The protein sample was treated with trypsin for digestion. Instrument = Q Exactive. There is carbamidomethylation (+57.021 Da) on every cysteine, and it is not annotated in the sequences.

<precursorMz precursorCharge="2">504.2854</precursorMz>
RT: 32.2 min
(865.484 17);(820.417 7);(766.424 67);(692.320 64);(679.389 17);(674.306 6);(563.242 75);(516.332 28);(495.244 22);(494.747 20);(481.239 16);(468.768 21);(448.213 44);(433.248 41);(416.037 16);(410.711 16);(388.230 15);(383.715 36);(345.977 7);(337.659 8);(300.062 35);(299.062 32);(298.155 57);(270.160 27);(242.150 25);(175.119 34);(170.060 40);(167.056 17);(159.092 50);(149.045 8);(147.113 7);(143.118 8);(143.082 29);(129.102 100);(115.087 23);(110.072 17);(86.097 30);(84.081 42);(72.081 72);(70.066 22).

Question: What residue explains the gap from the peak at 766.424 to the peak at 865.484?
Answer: The spacing of 99.060 matches valine (V), whose residue mass is 99.068.

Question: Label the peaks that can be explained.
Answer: 175.119 is y1, 388.230 is y3, 516.332 is y4, 679.389 is y5, 766.424 is y6, 383.715 is y6^2, 865.484 is y7, 433.248 is y7^2, 468.768 is y8^2, 143.082 is b2, 242.150 is b3, 115.087 is a2, 72.081 is Imm-V, 84.081 is Imm-K-NH3

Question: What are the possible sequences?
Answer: AAVSYKVNR [secure, 99%]

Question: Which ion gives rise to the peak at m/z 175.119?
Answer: You are looking at y1 at m/z 175.119, which corresponds to the last residue (R), charge 1+.

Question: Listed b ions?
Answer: b2 and b3.

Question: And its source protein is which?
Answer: Expressed protein (At2g44640, O80503), residues 256 to 264 (shared; other genes: 1).

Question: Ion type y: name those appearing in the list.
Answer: y1, y3, y4, y5, y6, y7 and y8.